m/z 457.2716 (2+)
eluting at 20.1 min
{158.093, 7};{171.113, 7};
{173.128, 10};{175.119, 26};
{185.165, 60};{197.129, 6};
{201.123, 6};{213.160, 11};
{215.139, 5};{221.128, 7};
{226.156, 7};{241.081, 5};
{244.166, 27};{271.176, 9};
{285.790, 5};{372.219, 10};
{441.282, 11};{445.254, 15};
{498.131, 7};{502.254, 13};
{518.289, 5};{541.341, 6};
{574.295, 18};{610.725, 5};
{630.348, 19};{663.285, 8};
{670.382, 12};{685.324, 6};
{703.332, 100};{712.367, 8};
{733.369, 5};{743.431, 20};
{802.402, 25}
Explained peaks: y2 at 244.166, y4 at 502.254, y5 at 630.348, y6 at 743.431, y6²⁺ at 372.219, b2 at 171.113, b5 at 541.341, b5²⁺ at 271.176, b6 at 670.382, y2-H2O at 226.156
Rank 1: GLIKEEPK, high
Modifications: none | Chemical formula: C41H72N10O13 | Precursor error: +0.7 ppm | Protein match: UTP--glucose-1-phosphate uridylyltransferase (galF, O67602) | Taxon: Aquifex aeolicus

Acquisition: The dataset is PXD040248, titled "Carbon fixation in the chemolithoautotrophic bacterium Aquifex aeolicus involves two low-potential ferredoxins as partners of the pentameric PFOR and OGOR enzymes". In terms of species, the sample is from Aquifex aeolicus. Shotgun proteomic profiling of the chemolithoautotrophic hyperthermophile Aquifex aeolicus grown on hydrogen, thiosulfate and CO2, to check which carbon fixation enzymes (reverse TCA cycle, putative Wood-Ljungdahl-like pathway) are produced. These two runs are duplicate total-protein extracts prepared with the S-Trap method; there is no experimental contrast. The enzyme used for digestion was trypsin. Spectra from Q Exactive, fragmentation method HCD.